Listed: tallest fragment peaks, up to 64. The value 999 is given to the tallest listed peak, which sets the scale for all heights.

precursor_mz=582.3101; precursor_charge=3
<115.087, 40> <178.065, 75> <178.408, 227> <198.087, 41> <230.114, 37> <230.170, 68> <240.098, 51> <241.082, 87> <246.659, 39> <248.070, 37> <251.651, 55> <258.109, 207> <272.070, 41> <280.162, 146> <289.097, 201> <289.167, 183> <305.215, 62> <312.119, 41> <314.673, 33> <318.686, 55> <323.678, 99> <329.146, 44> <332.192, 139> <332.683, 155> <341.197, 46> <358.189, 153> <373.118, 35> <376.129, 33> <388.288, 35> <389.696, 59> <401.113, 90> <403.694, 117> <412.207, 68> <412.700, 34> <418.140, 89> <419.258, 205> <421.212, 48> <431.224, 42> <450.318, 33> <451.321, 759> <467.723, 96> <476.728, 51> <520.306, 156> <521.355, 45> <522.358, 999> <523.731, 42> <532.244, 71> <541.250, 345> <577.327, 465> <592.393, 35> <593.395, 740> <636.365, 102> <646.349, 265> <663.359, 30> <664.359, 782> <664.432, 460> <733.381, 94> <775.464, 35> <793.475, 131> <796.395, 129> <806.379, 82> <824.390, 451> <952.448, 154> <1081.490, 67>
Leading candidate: (+304.21)-NTGSC(+57.02)QEAAAK(+304.21) 99%
Calculated monoisotopic mass: 1743.9071 Da; Precursor mass error: +0.8 ppm; Explained intensity: 69%; Cleavages seen: 10 of 10; Protein: Serine palmitoyltransferase 2 (SPTLC2, O15270); Protein positions: 184-194; Organism: Homo sapiens; Measured neutral mass: 1743.908 Da; Order not shown by the fragments: none
Assignments:
230.114 int QE-CO
240.098 int QE-H2O
248.070 int SC(+57.02)
258.109 int QE
289.097 int C(+57.02)Q
305.215 whole tag
329.146 int QEA
376.129 int SC(+57.02)Q
418.140 int C(+57.02)QE
419.258 b1
451.321 y1
520.306 b2
522.358 y2
577.327 b3
593.395 y3
636.365 a4
646.349 b4-H2O
664.359 b4
664.432 y4
775.464 y5-H2O
793.475 y5
796.395 a5
806.379 b5-H2O
824.390 b5
952.448 b6
1081.490 b7

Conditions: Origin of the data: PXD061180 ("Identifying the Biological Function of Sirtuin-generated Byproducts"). The origin of the sample is Homo sapiens. The sample: strain: HCT116; material: cell lysate; extract: soluble fraction after 48-58 °C heat gradient; multiplexed treatments: water control, O-acetyl-ADP-ribose, ADP-ribose, nicotinamide, NAD, AMP (1 mM each). Proteins were digested with trypsin. The instrument was Orbitrap Fusion Lumos, and the fragmentation method was HCD.